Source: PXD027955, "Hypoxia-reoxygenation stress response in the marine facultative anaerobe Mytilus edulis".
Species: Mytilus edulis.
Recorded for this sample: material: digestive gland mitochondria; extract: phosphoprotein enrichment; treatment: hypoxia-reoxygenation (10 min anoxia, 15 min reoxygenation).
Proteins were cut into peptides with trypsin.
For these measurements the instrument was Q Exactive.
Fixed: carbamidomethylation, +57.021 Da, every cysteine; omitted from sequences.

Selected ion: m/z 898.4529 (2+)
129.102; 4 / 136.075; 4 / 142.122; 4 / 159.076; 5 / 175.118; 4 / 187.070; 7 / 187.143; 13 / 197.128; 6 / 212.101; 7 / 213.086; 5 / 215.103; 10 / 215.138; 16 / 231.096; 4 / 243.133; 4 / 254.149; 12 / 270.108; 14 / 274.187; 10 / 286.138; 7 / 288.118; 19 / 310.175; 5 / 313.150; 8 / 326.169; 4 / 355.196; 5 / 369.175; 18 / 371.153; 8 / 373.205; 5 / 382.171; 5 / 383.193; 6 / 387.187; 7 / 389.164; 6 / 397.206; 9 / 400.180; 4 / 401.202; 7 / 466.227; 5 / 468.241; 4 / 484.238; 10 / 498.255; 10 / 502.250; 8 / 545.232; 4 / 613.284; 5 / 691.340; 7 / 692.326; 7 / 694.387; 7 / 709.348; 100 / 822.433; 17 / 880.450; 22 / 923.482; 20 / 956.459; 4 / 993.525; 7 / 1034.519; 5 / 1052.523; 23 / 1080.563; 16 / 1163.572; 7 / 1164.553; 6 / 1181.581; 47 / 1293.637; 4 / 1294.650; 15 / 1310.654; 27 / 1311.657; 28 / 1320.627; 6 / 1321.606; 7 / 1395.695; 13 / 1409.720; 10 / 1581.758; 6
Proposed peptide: LTGETLEETLPNTSYK
How sure: 99%
Mods: none
Calculated monoisotopic mass: 1794.8887 Da
Matched intensity: 59%
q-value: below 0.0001
Marked peaks:
mz,ion
129.102,y1-18
136.075,immonium Y
159.076,int TG
187.070,int GE
187.143,a2
197.128,b2-18
212.101,int PN
213.086,int ET-18
215.138,b2
231.096,int ET
243.133,int LE
254.149,b3-18
270.108,int TGE-18
288.118,int TGE
310.175,y2
313.150,int PNT
373.205,a4
383.193,b4-18
389.164,int TGET
397.206,y3
400.180,int PNTS
401.202,b4
484.238,b5-18
498.255,y4
502.250,b5
691.340,y6-18
692.326,y6-17
709.348,y6
822.433,y7
923.482,y8
956.459,b9-18
1034.519,y9-18
1052.523,y9
1294.650,y11
1395.695,y12
1581.758,y14
Probable second peptide in the scan: VDATVETSLGEKYEVR [z=2] - y1 175.118, b2 215.103, y2 274.187, b3 286.138, b4 387.187, y5 694.387, y7 880.450, y9 1080.563, y11 1310.654, y12 1409.720